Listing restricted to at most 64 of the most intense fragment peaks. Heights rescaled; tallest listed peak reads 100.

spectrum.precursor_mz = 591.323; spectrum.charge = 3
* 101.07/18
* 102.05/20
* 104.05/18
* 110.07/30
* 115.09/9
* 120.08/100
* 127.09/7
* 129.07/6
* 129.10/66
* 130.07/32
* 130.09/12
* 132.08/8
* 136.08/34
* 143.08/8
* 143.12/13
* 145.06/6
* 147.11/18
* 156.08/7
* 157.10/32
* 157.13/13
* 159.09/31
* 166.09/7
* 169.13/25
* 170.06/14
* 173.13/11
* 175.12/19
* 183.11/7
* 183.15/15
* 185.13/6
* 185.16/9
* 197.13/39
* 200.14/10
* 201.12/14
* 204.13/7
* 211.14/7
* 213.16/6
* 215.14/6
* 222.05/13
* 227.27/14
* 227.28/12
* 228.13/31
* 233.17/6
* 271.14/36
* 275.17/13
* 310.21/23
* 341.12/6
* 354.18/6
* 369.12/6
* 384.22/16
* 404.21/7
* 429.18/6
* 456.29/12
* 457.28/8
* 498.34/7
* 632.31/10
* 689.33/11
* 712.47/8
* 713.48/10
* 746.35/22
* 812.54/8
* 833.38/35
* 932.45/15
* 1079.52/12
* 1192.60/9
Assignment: [+43.0058]-LNIPVIFVSGGPMEAGK
Probability: 85%
Could also be: none close
Molecular formula: C80H130N20O23S; Monoisotopic mass: 1770.9338 Da; Backbone bonds with an ion: 14 of 16; Stretches of unproven order: P4-V5, P12-M13
Annotated peaks:
ion	m/z
y1	147.11
y2	204.13
y3	275.17
y4	404.21
y6	632.31
y7	689.33
y8	746.35
y9	833.38
y10	932.45
y11	1079.52
y12	1192.60
b1	157.10
b2	271.14
b3	384.22
y1-NH3	130.09
a1	129.10
int. AG-CO	101.07
int. AG	129.07
int. SG	145.06
int. PV-CO	169.13
int. IP-CO	183.15
int. VI-CO	185.16
int. PV	197.13
int. NI-CO	200.14
int. IP	211.14
int. VI	213.16
int. NI	228.13
int. IPV	310.21
int. PMEA	429.18
int. PVIF	457.28
immonium E	102.05
immonium M	104.05
immonium F	120.08

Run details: Enzymatic digestion was performed using trypsin. The technique used to fragment the peptides was HCD.